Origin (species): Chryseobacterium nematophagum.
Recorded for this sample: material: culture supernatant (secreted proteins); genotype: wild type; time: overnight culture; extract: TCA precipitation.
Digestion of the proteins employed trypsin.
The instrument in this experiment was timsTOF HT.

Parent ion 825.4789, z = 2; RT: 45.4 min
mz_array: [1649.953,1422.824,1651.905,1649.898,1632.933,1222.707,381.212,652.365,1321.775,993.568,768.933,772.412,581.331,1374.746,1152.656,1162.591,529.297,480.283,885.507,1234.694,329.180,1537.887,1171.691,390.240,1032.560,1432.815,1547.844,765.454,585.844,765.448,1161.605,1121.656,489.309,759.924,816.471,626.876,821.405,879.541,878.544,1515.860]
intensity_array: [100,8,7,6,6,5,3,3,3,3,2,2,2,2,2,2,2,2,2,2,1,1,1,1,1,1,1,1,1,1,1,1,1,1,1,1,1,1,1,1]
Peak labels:
329.180,b3+
381.212,y3+
480.283,y4+
529.297,b5+
581.331,y5+
585.844,b11++
652.365,y6+
759.924,y14-H2O++
765.448,y7+
768.933,y14++
772.412,b7+
816.471,prec-H2O++
878.544,y8+
879.541,y8+ iso1
885.507,b8+
993.568,y9+
1121.656,y10+
1152.656,b11-H2O+
1222.707,y11+
1321.775,y12+
1422.824,y13+
1432.815,b13+
1649.953,prec+
Putative peptide: LNTVTKDILATVYAK - 99%
Modifications: none; Calculated mass: 1648.9400 Da; Precursor mass error: +2.0 ppm; Matched intensity: 80%; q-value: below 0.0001; Observed mass: 1648.943 Da; Order taken from the database: A14-K15